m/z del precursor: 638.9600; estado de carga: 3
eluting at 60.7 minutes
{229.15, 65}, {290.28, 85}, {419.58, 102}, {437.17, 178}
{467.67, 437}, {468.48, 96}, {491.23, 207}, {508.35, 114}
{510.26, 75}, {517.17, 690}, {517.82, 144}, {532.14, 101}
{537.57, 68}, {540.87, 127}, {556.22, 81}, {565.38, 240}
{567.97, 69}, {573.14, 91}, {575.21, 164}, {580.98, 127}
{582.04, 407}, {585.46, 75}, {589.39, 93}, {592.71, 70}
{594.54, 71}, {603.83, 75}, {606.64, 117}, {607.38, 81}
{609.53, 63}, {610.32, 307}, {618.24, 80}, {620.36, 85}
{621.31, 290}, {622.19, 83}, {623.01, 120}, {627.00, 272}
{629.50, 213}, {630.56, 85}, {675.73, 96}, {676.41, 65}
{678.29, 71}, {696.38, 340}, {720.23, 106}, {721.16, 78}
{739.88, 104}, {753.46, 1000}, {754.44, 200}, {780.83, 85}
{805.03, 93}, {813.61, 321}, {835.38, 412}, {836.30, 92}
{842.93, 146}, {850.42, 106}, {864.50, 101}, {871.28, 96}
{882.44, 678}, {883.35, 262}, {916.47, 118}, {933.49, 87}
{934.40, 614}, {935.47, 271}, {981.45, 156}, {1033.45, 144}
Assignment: TM(ox)ETQLDVVEGMQFDR
How sure: 99%
Mods: oxidation on M2
Intensity explained: 67%
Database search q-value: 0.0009
Neutral mass: 1913.858 Da
Order not fixed by the main ion series: T1-Q5, D15-R16
Annotation: 753.46 (y6) | 517.17 (b9^2) | 882.44 (y7) | 934.40 (b8) | 467.67 (b8^2) | 835.38 (b7) | 582.04 (b10^2) | 696.38 (y5) | 813.61 (b14^2) | 610.32 (b11^2) | 935.47 (b8 M+1) | 883.35 (y7 M+1) | 565.38 (y4) | 491.23 (y8^2) | 754.44 (y6 M+1) | 437.17 (y3) | 981.45 (y8) | 1033.45 (b9) | 540.87 (y9^2) | 916.47 (b8-H2O) | 508.35 (b9-H2O^2) | 720.23 (b6) | 739.88 (b13^2) | 675.73 (b12^2) | 836.30 (b7 M+1) | 290.28 (y2) | 607.38 (b5) | 678.29 (y5-H2O)

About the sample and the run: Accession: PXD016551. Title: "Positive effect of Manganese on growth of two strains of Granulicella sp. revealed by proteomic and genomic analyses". Sample organism: Granulicella sp. Cells bead-beaten in TE buffer, cytosolic proteins separated by SDS-PAGE, lanes cut into 10 slices, in-gel trypsin digestion; EASY-nLC II 76 min gradient, LTQ Orbitrap Velos, data-dependent top-20 CID, positive mode. Recorded for this sample: strain: WH15; genome: CP042596; material: cells (cytosolic protein extract); time: day 4 of growth; medium: PSYL5 medium. enzyme=trypsin. The instrument in this experiment was LTQ Orbitrap Velos; ions were fragmented by CID. Low-resolution MS/MS; allow 0.5 m/z on fragment masses.